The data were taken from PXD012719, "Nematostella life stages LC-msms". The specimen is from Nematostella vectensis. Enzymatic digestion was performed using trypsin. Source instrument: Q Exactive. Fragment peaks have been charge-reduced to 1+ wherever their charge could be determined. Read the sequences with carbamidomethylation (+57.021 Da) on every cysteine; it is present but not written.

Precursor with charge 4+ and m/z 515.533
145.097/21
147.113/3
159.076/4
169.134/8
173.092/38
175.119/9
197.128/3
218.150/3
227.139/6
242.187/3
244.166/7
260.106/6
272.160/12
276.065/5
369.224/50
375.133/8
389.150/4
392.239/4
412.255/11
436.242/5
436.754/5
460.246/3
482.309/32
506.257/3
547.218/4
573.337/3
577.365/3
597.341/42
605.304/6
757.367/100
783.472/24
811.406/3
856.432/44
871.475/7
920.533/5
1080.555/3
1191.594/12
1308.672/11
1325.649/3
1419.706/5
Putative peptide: IKPVANQVECHPLLNQAK (very strong)
PTMs: only the fixed ones | Elemental formula: C90H151N27O26S | Calculated mass: 2058.1044 Da | Explained intensity: 16% | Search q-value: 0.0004 | Observed mass: 2058.103 Da
Peak annotations: {"147.113": "y1", "218.150": "y2", "242.187": "b2", "392.239": "y7++", "460.246": "y4", "573.337": "y5", "605.304": "y10++", "783.472": "y7", "811.406": "y14++", "920.533": "y8", "1080.555": "y9", "1191.594": "y10-H2O", "1308.672": "y11", "1419.706": "y12-NH3"}